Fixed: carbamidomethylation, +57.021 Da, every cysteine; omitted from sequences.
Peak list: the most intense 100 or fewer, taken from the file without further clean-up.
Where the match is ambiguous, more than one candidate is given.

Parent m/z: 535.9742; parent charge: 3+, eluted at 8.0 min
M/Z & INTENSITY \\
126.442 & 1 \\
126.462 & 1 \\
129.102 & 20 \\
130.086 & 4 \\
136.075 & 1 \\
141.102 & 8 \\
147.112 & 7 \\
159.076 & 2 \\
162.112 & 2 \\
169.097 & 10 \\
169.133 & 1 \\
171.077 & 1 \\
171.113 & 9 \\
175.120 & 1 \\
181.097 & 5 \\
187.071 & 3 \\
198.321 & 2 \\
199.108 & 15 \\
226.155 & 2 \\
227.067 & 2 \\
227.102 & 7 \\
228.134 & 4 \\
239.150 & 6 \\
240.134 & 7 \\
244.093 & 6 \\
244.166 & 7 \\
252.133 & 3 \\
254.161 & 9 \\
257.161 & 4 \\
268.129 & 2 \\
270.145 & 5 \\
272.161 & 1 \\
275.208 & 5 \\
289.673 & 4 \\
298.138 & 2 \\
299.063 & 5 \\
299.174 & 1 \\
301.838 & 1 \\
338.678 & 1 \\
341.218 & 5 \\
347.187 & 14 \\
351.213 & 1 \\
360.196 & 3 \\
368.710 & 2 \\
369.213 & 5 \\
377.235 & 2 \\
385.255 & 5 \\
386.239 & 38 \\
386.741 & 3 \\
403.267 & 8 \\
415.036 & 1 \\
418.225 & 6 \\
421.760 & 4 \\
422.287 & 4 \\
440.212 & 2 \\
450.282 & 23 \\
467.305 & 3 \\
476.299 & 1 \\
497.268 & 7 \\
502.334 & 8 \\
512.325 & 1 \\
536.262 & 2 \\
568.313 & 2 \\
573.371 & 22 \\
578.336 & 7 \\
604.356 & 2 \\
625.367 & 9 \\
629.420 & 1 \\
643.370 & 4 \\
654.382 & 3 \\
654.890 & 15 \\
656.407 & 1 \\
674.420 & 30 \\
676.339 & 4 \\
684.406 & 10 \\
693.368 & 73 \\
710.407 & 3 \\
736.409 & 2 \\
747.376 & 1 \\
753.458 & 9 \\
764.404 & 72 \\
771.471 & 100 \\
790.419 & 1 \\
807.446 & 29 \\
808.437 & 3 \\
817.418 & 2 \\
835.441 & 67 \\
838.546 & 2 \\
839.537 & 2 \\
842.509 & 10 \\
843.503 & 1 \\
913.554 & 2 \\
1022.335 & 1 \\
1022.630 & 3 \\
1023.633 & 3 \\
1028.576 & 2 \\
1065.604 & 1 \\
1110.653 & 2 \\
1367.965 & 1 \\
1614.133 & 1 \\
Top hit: RPPVQDAAPTAVQKK (99%)
Modified residues: none | Precursor error: +0.6 ppm | Explained intensity: 85% | Bonds covered: 13 of 14 | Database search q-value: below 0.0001
Matched peaks: 129.102 [y1-H2O] | 130.086 [y1-NH3] | 141.102 [internal AP-CO] | 147.112 [y1] | 159.076 [internal DA-CO] | 169.097 [internal AP] | 171.113 [internal AV] | 181.097 [internal PT-H2O] | 187.071 [internal DA] | 199.108 [internal PT] | 228.134 [internal VQ] | 240.134 [internal AAP] | 244.093 [internal QD] | 252.133 [internal APT-H2O] | 254.161 [b2] | 257.161 [internal QK] | 270.145 [internal APT] | 272.161 [internal TAV] | 275.208 [y2] | 289.673 [b5++] | 299.174 [internal AVQ] | 338.678 [b6-NH3++] | 347.187 [b6++] | 351.213 [b3] | 369.213 [internal PTAV] | 377.235 [y7-H2O++] | 385.255 [y3-H2O] | 386.239 [y7++] | 386.741 [y7++ isotope] | 403.267 [y3] | 418.225 [b8++] | 421.760 [y8++] | 422.287 [a4] | 440.212 [internal PVQD] | 450.282 [b4] | 497.268 [internal PTAVQ] | 502.334 [y4] | 573.371 [y5] | 578.336 [b5] | 625.367 [internal PTAVQK] | 656.407 [y6-H2O] | 674.420 [y6] | 676.339 [b6-NH3] | 693.368 [b6] | 736.409 [a7] | 747.376 [b7-NH3] | 753.458 [y7-H2O] | 764.404 [b7] | 771.471 [y7] | 807.446 [a8] | 835.441 [b8] | 842.509 [y8] | 913.554 [y9] | 1028.576 [y10]

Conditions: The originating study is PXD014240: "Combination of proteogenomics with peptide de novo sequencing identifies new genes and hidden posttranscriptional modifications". Sample origin: Sordaria macrospora. The sample: strain: R19027 (wild type); genotype: wild type; genome: PRJNA391581; material: mycelium; time: 7 days; medium: BMM liquid medium; method: trypsin digestion, pH 8. Cleaved with trypsin.